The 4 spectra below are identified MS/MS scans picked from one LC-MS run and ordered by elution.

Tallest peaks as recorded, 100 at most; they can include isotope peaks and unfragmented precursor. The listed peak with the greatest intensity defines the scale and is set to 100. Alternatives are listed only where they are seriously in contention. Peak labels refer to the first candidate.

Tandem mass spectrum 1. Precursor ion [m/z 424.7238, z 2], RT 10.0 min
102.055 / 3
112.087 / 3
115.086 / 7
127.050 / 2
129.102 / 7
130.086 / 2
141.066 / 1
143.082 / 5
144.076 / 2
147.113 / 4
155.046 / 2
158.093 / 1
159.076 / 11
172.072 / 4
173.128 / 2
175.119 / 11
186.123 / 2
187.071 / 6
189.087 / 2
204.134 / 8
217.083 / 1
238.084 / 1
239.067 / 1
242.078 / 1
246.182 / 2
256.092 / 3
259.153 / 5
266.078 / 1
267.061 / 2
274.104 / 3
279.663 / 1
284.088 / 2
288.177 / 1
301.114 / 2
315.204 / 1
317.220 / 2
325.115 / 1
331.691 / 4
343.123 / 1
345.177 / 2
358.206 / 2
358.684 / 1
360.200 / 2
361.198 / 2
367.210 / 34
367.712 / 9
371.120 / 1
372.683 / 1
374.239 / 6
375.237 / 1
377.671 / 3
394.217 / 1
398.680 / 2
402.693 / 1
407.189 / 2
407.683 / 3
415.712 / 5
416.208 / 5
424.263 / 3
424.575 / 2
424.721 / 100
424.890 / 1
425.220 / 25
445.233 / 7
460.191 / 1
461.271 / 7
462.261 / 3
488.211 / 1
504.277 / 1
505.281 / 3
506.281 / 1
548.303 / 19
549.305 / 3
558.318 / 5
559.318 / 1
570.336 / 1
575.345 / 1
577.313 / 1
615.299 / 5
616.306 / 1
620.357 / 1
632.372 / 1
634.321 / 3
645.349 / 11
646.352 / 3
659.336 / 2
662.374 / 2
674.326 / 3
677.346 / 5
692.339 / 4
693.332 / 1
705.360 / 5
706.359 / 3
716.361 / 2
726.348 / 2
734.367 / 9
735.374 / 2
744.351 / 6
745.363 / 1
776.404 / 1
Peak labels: 147.113 y1 +K, 246.182 y2 +V, 505.281 y5 +CGV, 634.321 y6 +E, 705.360 y7 +A, 776.404 y8 +A, 143.082 b2 +AA, 129.102 y1-18, 130.086 y1-17, 115.086 a2, 186.123 a3, 415.712 parent-17(2+), 102.055 Imm-E, 506.281 y5 isotope, 706.359 y7 isotope
Top hit: AAAECGVVK at M+1, strong, 90%
Explained intensity: 11%
Protein match: Biopolymer transporter ExbD (Amuc_0547, B2UP15)
Measured neutral mass: 847.433 Da (M+1 peak)

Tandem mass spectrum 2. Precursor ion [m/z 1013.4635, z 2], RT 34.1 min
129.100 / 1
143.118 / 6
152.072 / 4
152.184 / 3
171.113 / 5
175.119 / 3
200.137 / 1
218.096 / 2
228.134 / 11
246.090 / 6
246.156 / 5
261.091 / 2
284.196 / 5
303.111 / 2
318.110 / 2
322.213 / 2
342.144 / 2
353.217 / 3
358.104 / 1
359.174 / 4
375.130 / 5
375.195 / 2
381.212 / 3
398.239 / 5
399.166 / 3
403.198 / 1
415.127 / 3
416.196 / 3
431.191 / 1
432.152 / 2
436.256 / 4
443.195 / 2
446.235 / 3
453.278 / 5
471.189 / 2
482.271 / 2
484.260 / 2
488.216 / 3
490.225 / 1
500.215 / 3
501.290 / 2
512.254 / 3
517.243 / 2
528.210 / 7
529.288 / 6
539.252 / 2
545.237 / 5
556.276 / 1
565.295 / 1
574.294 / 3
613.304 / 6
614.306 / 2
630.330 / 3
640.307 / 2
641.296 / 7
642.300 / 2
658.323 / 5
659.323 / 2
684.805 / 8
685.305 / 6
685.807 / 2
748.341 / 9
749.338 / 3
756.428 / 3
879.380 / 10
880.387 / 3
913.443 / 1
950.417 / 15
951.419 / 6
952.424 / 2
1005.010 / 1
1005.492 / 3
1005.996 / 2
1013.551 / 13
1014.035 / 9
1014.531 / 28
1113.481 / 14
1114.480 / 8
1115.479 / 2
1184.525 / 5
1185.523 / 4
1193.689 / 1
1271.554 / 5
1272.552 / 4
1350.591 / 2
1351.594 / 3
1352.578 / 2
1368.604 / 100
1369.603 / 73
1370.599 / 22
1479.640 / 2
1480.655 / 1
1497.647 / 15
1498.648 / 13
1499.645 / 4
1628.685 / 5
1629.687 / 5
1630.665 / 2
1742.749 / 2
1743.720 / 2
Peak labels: 175.119 y1 +R, 246.156 y2 +A, 375.195 y3 +E, 446.235 y4 +A, 574.294 y5 +Q, 748.341 y6 +C(+71.04), 879.380 y7 +M, 950.417 y8 +A, 1113.481 y9 +Y, 1184.525 y10 +A, 1271.554 y11 +S, 1368.604 y12 +P, 684.805 y12(2+), 1497.647 y13 +E, 1628.685 y14 +M, 171.113 b2 +GI, 284.196 b3 +L, 398.239 b4 +N, 658.323 b6 +ME, 913.443 b9 +PSA, 1350.591 y12-18, 1479.640 y13-18, 381.212 b4-17, 512.254 b5-17, 640.307 b6-18, 641.296 b6-17, 143.118 a2, 630.330 a6, 218.096 int(NM-28), 228.134 int(LN), 246.090 int(NM), 261.091 int(ME), 303.111 int(C(+71.04)Q), 359.174 int(LNM), 488.216 int(LNME), 642.300 b6-17 isotope, 659.323 b6 isotope, 685.305 y12(2+) isotope, 685.807 y12(2+) 2nd isotope, 749.338 y6 isotope, 880.387 y7 isotope, 951.419 y8 isotope, 952.424 y8 2nd isotope, 1114.480 y9 isotope, 1115.479 y9 2nd isotope, 1185.523 y10 isotope, 1272.552 y11 isotope, 1351.594 y12-18 isotope, 1369.603 y12 isotope, 1370.599 y12 2nd isotope, 1480.655 y13-18 isotope, 1498.648 y13 isotope, 1499.645 y13 2nd isotope, 1629.687 y14 isotope
Top hit: GILNMEPSAYAMC(+71.04)QAEAR, strong, 90%
Explained intensity: 74%
Protein match: ATP-dependent Clp protease ATP-binding subunit ClpX (clpX, B2UQZ1)
Measured neutral mass: 2024.912 Da

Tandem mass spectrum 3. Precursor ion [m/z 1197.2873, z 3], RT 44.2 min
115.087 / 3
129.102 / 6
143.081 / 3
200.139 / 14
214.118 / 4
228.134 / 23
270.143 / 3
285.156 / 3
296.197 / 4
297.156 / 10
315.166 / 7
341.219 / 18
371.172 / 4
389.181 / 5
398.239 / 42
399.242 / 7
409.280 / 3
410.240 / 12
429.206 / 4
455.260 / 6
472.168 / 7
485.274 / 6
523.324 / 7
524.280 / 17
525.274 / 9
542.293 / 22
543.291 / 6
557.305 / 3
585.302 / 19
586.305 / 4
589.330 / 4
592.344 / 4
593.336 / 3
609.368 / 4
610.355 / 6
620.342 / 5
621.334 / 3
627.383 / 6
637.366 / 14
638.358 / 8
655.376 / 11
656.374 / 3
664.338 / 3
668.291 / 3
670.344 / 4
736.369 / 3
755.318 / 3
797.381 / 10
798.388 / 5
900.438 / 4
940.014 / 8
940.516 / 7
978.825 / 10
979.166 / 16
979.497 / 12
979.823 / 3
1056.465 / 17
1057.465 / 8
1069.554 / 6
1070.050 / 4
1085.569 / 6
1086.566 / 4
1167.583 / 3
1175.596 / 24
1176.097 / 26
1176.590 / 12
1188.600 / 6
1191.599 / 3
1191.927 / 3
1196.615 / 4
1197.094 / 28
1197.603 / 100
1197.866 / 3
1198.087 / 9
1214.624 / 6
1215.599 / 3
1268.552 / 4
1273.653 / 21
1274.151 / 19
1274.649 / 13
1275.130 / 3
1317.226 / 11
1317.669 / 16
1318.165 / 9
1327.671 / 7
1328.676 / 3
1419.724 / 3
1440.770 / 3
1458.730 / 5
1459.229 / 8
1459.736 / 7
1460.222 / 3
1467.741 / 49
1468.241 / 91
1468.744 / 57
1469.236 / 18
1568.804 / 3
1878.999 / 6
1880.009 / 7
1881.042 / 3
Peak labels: 398.239 y4, 485.274 y5 +S, 670.344 y7 +NA, 900.438 y9 +TE, 1085.569 y11 +GK, 1214.624 y12 +E, 1327.671 y13 +L, 664.338 y13(2+), 1440.770 y14 +L, 1878.999 y18, 940.014 y18(2+), 1069.554 y21(2+) +GSD, 1175.596 y23(2+) +PD, 1273.653 y25(2+) +PV, 1467.741 y29(2+), 228.134 b2 +NI, 341.219 b3 +I, 455.260 b4 +N, 542.293 b5 +S, 655.376 b6 +L, 129.102 y1-18, 270.143 y6-17(2+), 1458.730 y29-18(2+), 524.280 b5-18, 525.274 b5-17, 637.366 b6-18, 638.358 b6-17, 200.139 a2, 627.383 a6, 297.156 int(INS-18), 315.166 int(INS), 389.181 int(PGFS), 472.168 int(PDGSD), 585.302 int(PGFSPV), 399.242 y4 isotope, 586.305 int(PGFSPV) isotope, 656.374 b6 isotope, 940.516 y18(2+) isotope, 1070.050 y21(2+) isotope, 1086.566 y11 isotope, 1176.097 y23(2+) isotope, 1176.590 y23(2+) 2nd isotope, 1274.151 y25(2+) isotope, 1274.649 y25(2+) 2nd isotope, 1328.676 y13 isotope, 1459.229 y29-18(2+) isotope, 1459.736 y29-18(2+) 2nd isotope, 1468.241 y29(2+) isotope, 1468.744 y29(2+) 2nd isotope, 1469.236 y29(2+) 3rd isotope, 1880.009 y18 isotope
Top hit: NIINSLPGFSPVPDGSDPDLLLLEGKTENASPPGK at M+1, very strong, 99%
Explained intensity: 64%
Protein match: Aerotolerance regulator N-terminal domain-containing protein (Amuc_1165, B2URA5)
Measured neutral mass: 3588.840 Da (M+1 peak)

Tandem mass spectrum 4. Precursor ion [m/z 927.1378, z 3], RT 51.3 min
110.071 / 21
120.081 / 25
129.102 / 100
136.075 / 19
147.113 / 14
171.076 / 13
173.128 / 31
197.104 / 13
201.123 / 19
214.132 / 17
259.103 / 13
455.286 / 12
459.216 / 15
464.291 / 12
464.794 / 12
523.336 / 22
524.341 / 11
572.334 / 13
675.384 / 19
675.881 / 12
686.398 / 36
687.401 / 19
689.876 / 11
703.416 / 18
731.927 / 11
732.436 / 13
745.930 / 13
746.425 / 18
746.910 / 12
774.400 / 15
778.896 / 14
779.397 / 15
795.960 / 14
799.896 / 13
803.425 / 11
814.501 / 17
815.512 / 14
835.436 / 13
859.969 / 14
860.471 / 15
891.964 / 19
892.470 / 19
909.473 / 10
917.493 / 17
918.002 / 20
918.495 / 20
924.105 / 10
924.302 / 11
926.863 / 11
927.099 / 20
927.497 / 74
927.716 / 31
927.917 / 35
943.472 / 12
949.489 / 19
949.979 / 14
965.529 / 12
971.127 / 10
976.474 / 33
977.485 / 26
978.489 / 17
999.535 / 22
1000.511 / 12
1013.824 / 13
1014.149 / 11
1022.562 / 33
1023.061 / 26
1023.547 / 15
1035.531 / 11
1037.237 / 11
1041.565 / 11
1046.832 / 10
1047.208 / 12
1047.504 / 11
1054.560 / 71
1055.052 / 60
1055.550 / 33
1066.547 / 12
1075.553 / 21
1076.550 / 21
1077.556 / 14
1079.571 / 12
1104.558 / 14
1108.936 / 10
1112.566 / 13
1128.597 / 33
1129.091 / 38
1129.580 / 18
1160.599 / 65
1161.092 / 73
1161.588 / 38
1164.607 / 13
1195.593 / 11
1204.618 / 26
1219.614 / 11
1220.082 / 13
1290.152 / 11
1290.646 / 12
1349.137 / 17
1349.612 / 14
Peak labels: 965.529 y8, 778.896 y14(2+), 835.436 y15(2+) +I, 891.964 y16(2+) +L, 949.489 y17(2+) +D, 1054.560 y19(2+) +PL, 1160.599 y21(2+) +PD, 201.123 b2 +SL, 459.216 b5 +GNS, 803.425 y15-64(2+), 859.969 y16-64(2+), 1128.597 y21-64(2+), 1195.593 y22-17(2+), 1204.618 b12-18, 173.128 a2, 259.103 int(GNS), 455.286 int(LDLI), 120.081 Imm-F, 136.075 Imm-Y, 779.397 y14(2+) isotope, 860.471 y16-64(2+) isotope, 892.470 y16(2+) isotope, 1129.091 y21-64(2+) isotope, 1161.092 y21(2+) isotope, 1161.588 y21(2+) 2nd isotope
Top hit: SLGNSPDPLDLIANYGADGLRFGLM(+15.99)R at M+1, strong, 90%
Explained intensity: 32%
Protein match: Valine--tRNA ligase (valS, B2UMS7)
Measured neutral mass: 2778.392 Da (M+1 peak)

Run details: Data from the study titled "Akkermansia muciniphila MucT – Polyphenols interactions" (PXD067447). In terms of species, the sample is from Akkermansia muciniphila ATCC BAA-835. Experimental condition: strain: MucT (ATCC BAA-835); material: cells; medium: basal medium; treatment: vehicle control; time: 21 h. Peptides were produced with trypsin as the protease. Tandem mass spectra were obtained on Orbitrap Exploris 480 by means of HCD fragmentation.